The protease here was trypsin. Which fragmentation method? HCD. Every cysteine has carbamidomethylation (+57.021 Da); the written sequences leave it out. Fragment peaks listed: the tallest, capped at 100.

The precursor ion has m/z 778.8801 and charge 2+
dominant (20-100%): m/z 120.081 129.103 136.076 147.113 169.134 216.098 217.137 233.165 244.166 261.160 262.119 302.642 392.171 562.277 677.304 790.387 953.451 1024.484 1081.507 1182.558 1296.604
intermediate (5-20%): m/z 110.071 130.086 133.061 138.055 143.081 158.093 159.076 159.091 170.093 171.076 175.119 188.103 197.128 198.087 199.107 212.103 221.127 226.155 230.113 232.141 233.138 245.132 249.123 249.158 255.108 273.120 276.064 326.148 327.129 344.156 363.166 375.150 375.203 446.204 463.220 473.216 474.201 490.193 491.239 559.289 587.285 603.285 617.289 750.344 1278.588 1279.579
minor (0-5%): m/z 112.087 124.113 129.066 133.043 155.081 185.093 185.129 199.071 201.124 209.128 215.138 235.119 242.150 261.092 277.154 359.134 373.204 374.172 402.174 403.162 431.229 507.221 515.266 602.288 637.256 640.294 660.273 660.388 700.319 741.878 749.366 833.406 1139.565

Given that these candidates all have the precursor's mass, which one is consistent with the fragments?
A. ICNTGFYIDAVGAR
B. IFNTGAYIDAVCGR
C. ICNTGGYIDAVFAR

Pick B, IFNTGAYIDAVCGR. b and y ions that find a matching peak: 1 for A, 14 for B and 1 for C.

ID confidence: 99%
Assignments: 112.087 -> Imm-R-17; 120.081 -> Imm-F; 129.066 -> internal GA; 133.043 -> Imm-C(cam); 136.076 -> Imm-Y; 158.093 -> y1-17; 159.076 -> internal TG; 175.119 -> y1; 188.103 -> internal NT-28; 198.087 -> internal NT-18; 212.103 -> internal TGA-18; 216.098 -> internal NT; 230.113 -> internal TGA; 232.141 -> y2; 233.165 -> a2; 249.158 -> internal YI-28; 255.108 -> internal NTG-18; 261.160 -> b2; 262.119 -> internal FN; 273.120 -> internal NTG; 277.154 -> internal YI; 344.156 -> internal NTGA; 363.166 -> internal FNT; 375.203 -> b3; 392.171 -> y3; 463.220 -> internal AYID; 491.239 -> y4; 515.266 -> b5-18; 562.277 -> y5; 587.285 -> b6-17; 640.294 -> y12-17^2; 660.273 -> y6-17; 677.304 -> y6; 749.366 -> b7-18; 750.344 -> b7-17; 790.387 -> y7; 953.451 -> y8; 1024.484 -> y9; 1081.507 -> y10; 1182.558 -> y11; 1278.588 -> y12-18; 1279.579 -> y12-17; 1296.604 -> y12